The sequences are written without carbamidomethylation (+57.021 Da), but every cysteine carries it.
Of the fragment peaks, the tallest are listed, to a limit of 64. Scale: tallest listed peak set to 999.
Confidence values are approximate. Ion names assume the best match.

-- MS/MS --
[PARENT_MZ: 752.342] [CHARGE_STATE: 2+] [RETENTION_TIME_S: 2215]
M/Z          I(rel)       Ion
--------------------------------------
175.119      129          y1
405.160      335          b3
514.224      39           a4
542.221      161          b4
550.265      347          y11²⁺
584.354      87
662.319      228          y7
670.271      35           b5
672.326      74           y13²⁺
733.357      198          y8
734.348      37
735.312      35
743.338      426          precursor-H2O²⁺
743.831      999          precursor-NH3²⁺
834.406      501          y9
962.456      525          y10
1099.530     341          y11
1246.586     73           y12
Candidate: CPFHQTAGGGTTNR [confident, 99%]
Bond coverage: 8 of 13
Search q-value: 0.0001
Protein: Catalase-peroxidase (katG, Q88GQ0)
Position in protein: 7-20
Observed mass: 1502.669 Da

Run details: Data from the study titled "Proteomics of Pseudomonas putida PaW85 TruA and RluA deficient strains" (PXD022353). Sample organism: Pseudomonas putida KT2440. Experimental condition: strain: PaW85 (KT2440 isogenic); material: whole cells; genotype: truA deletion; medium: M9 glucose + casamino acids; time: mid-log phase. Enzyme used for proteolysis: trypsin. The instrument used was LTQ Orbitrap XL.